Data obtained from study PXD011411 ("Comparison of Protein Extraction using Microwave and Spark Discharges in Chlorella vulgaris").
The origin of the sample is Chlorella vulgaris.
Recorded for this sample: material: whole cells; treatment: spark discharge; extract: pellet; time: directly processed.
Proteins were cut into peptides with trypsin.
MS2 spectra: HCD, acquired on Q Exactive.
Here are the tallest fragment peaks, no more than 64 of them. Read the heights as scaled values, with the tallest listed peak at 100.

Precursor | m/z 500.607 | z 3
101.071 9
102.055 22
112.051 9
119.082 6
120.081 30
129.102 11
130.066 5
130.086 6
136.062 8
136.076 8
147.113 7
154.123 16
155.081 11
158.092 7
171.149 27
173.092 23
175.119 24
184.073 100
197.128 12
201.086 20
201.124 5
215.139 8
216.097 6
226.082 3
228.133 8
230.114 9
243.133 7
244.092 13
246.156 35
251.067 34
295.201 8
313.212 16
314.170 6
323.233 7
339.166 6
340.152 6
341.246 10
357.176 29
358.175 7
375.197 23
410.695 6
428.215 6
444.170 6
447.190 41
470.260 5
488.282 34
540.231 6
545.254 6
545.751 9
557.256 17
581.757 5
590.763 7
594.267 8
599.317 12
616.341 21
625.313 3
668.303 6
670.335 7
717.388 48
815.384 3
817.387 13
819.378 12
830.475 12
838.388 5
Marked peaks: 175.119 (y1); 246.156 (y2); 375.197 (y3); 488.282 (y4); 616.341 (y5); 717.388 (y6); 830.475 (y7); 201.086 (b2); 314.170 (b3); 428.215 (b4); 557.256 (b5); 670.335 (b6); 158.092 (y1-NH3); 358.175 (y3-NH3); 599.317 (y5-NH3); 540.231 (b5-NH3); 173.092 (a2); 339.166 (internal EIN-H2O); 357.176 (internal EIN); 470.260 (internal INEL); 101.071 (immonium Q); 102.055 (immonium E)
Ranking:
- AEINELITQLEAR: 0.99
Mods: none
Elemental formula: C64H110N18O23
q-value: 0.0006
Protein: Plastid lipid-associated protein/fibrillin conserved domain-containing protein (D9Q98_002013, A0A9D4TVE6)
Residues: 88-100
Protein's organism: Chlorella vulgaris
Order taken from the database: A1-E2